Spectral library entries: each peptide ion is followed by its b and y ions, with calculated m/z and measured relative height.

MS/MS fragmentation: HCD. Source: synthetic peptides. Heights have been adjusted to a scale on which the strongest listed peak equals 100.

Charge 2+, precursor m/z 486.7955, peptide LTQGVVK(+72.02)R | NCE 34
175.119 | 20 <y1>;
215.139 | 11 <b2>;
287.190 | 2 <y4++>;
343.198 | 1 <b3>;
375.235 | 25 <y2>;
379.730 | 2 <y6++>;
400.219 | 1 <b4>;
430.253 | 1 <y7++>;
474.303 | 38 <y3>;
573.372 | 16 <y4>;
630.393 | 100 <y5>;
758.452 | 59 <y6>;
859.500 | 21 <y7>

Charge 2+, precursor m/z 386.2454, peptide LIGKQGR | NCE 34
175.119 | 46 <y1>;
227.175 | 14 <b2>;
545.315 | 100 <y5>;
658.399 | 28 <y6>

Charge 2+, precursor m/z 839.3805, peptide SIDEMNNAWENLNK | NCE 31
147.113 | 52 <y1>;
201.123 | 100 <b2>;
261.156 | 81 <y2>;
316.150 | 95 <b3>;
374.240 | 20 <y3>;
445.193 | 54 <b4>;
488.283 | 76 <y4>;
576.233 | 15 <b5>;
617.325 | 62 <y5>;
690.276 | 5 <b6>;
803.405 | 83 <y6>;
804.319 | 3 <b7>;
874.442 | 48 <y7>;
875.356 | 6 <b8>;
988.485 | 42 <y8>;
1061.436 | 2 <b9>;
1102.528 | 50 <y9>;
1233.568 | 30 <y10>;
1304.521 | 3 <b11>;
1417.605 | 1 <b12>;
1477.638 | 28 <y12>;
1531.648 | 3 <b13>

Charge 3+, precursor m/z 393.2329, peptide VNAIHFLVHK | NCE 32
147.113 | 100 <y1>;
214.119 | 42 <b2>;
284.172 | 74 <y2>;
285.156 | 8 <b3>;
383.240 | 40 <y3>;
390.729 | 86 <y6++>;
398.229 | 23 <b7++>;
447.271 | 44 <y7++>;
447.763 | 3 <b8++>;
482.790 | 69 <y8++>;
496.324 | 13 <y4>;
516.293 | 4 <b9++>;
535.299 | 1 <b5>;
539.811 | 88 <y9++>;
643.393 | 33 <y5>;
780.452 | 60 <y6>;
795.451 | 16 <b7>;
893.536 | 14 <y7>;
964.573 | 2 <y8>

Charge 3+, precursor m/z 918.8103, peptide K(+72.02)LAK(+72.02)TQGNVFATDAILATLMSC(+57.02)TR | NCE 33
175.119 | 69 <y1>;
314.207 | 100 <b2>;
795.412 | 22 <b14++>;
1084.600 | 39 <b9>

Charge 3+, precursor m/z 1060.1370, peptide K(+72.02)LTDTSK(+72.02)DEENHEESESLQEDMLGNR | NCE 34
175.119 | 43 <y1>;
314.207 | 100 <b2>;
346.183 | 40 <y3>;
415.255 | 67 <b3>;
459.267 | 15 <y4>;
530.282 | 10 <b4>;
590.308 | 74 <y5>;
705.335 | 28 <y6>;
834.377 | 37 <y7>;
887.389 | 11 <y15++>;
962.436 | 52 <y8>;
1073.453 | 13 <y18++>;
1075.520 | 24 <y9>;
1130.967 | 20 <y19++>;
1162.547 | 54 <b9>;
1162.552 | 54 <y10>;
1231.025 | 15 <y20++>;
1274.541 | 30 <y21++>;
1291.590 | 25 <b10>;
1291.595 | 25 <y11>;
1325.064 | 23 <y22++>;
1378.627 | 35 <y12>;
1382.578 | 14 <y23++>;
1433.102 | 56 <y24++>;
1445.625 | 39 <b24++>;
1489.644 | 26 <y25++>;
1507.669 | 45 <y13>;
1636.712 | 35 <y14>;
1773.771 | 16 <y15>